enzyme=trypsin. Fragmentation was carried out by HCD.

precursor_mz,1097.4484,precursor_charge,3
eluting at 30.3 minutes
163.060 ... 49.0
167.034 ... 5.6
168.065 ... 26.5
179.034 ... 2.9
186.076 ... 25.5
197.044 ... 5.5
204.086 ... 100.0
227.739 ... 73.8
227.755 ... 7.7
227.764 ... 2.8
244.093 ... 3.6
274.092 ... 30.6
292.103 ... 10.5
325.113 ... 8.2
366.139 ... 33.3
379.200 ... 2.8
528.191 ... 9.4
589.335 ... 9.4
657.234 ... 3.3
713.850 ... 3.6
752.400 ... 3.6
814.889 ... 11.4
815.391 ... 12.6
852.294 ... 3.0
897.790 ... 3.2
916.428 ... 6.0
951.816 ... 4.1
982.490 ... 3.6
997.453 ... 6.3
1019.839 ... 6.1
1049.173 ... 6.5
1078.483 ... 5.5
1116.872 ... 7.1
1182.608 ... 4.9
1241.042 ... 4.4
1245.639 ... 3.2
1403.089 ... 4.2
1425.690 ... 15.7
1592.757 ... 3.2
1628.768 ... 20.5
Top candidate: NESLETYPLTMK plus an N-glycan near 1865 Da; its composition is open
Match confidence: probable
Measured neutral mass: 3289.323 Da
Annotation: [(168.065, "HexNAc-2H2O"), (186.076, "HexNAc-H2O"), (204.086, "HexNAc"), (244.093, "b2"), (366.139, "HexHexNAc"), (379.200, "y3"), (528.191, "Hex2HexNAc"), (589.335, "y5"), (752.400, "y6"), (814.889, "Y1++"), (815.391, "Y1++ iso1"), (916.428, "Y2++"), (982.490, "y8"), (997.453, "Y3++"), (1078.483, "Y4++"), (1182.608, "y10"), (1425.690, "Y0"), (1628.768, "Y1")]